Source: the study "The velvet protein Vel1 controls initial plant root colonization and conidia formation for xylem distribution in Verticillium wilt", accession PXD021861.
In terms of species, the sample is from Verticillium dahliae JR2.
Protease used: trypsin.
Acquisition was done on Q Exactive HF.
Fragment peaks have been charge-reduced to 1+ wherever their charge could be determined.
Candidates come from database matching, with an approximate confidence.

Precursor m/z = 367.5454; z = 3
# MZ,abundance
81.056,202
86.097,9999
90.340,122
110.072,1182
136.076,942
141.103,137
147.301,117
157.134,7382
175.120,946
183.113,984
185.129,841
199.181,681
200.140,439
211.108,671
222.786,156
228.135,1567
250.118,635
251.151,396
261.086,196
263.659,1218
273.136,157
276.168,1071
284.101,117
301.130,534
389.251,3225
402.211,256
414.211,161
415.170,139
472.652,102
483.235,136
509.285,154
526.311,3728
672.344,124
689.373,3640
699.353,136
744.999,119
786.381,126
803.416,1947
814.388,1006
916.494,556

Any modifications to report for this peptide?
No.

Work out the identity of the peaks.
86.097 immonium L/I
110.072 immonium H
136.076 immonium Y
157.134 a2
175.120 y1
185.129 b2
200.140 internal-LN-CO
228.135 internal-LN
251.151 internal-HL
263.659 y4++
273.136 internal-YH-CO
276.168 y2
301.130 internal-YH
389.251 y3
402.211 y6++
414.211 internal-YHL
415.170 internal-NYH
509.285 y4-NH3
526.311 y4
672.344 y5-NH3
689.373 y5
786.381 y6-NH3
803.416 y6
916.494 y7

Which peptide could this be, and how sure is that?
{"AILNYHLTR": "99%"}